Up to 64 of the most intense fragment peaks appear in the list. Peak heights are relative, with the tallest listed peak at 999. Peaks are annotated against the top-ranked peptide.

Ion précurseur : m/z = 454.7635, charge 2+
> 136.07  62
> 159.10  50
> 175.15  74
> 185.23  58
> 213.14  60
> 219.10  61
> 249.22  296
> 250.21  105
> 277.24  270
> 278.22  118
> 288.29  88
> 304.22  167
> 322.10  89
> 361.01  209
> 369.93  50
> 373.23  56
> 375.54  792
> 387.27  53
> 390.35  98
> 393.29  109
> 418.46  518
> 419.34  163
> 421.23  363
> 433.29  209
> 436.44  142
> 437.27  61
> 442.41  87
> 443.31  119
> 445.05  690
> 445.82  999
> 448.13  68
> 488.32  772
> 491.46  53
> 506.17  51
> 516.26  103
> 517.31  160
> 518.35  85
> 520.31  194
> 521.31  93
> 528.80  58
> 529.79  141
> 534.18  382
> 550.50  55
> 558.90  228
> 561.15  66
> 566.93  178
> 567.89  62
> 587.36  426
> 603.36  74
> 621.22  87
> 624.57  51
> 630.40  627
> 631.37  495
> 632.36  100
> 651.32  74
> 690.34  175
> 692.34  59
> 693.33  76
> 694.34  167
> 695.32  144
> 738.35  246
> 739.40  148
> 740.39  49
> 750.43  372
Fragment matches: 175.15 y1 +R, 288.29 y2 +I, 488.32 y4 +LS, 587.36 y5 +V, 750.43 y6 +Y, 159.10 b2 +AS, 322.10 b3 +Y, 421.23 b4 +V, 534.18 b5 +L, 621.22 b6 +S, 304.22 b3-H2O, 516.26 b5-H2O, 603.36 b6-H2O, 445.82 prec-H2O^2+, 136.07 immonium Y
ID: ASYVLSIR
How sure: firm
Theoretical neutral mass: 907.5127 Da | Order not shown by the fragments: A1-S2

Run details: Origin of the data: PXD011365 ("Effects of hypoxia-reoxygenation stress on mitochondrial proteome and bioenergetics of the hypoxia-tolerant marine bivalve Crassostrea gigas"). Organism of origin: Magallana gigas. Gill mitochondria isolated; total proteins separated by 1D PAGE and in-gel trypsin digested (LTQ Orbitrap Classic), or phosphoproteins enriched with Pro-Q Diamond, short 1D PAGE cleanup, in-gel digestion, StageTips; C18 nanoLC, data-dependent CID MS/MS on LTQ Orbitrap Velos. The sample: material: gill mitochondria; extract: phosphoprotein-enriched mitochondrial proteins. Enzyme: trypsin. Low-resolution MS/MS; allow 0.5 m/z on fragment masses.